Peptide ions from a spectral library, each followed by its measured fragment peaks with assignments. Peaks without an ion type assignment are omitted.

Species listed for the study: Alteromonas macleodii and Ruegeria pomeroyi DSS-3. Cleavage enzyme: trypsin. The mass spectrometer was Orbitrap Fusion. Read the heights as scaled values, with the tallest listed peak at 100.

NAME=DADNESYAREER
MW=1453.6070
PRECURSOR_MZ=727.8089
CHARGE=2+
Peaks
159.076 = 16 = a2;
175.119 = 50 = y1;
187.070 = 14 = b2;
230.076 = 5 = internal DN;
302.098 = 13 = b3;
304.161 = 59 = y2;
433.202 = 4 = y3;
455.722 = 31 = y7 2+;
545.184 = 6 = b5;
568.753 = 4 = y9-NH3 2+;
572.278 = 6 = y4-NH3;
577.264 = 100 = y9 2+;
626.265 = 6 = y10-NH3 2+;
634.779 = 13 = y10 2+;
643.309 = 7 = y5-NH3;
670.296 = 78 = y11 2+;
718.804 = 14 = precursor-H2O 2+;
719.299 = 28 = precursor-NH3 2+;
806.377 = 7 = y6-NH3;
893.410 = 24 = y7-NH3;
1022.446 = 6 = y8-NH3;
1151.464 = 19 = b10;
1280.496 = 6 = b11;
1281.509 = 6 = b11 iso1
How sure: secure, 99%